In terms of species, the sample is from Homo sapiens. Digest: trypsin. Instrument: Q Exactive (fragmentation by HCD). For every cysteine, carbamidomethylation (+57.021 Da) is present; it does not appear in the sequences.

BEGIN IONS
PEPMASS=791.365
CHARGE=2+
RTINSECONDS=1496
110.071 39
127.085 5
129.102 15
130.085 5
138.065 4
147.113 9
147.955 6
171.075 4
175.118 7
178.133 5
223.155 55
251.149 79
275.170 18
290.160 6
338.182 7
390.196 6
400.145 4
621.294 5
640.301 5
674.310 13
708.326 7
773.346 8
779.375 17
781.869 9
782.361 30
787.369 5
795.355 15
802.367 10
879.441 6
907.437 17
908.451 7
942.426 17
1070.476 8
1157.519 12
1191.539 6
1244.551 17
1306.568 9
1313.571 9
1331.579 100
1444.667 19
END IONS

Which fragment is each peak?
imm. H	110.071
y1	175.118
a2	223.155
b2	251.149
b3	338.182
y6	621.294
b6	640.301
y7	708.326
precursor-18^2	782.361
b7	787.369
y8	795.355
y9	942.426
y10	1070.476
y11	1157.519
y12	1244.551
y13-18	1313.571
y13	1331.579
y14	1444.667

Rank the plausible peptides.
HLSSSQFSSGSQSSR, 99%

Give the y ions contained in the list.
y1, y6, y7, y8, y9, y10, y11, y12, y13 and y14.

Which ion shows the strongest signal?
m/z 1331.579 corresponds to y13, i.e. the last 13 residues (SSSQFSSGSQSSR), charge 1+.

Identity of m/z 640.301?
The identity of the m/z 640.301 peak is b6: the first 6 residues (HLSSSQ), charge 1+.

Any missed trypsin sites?
None present.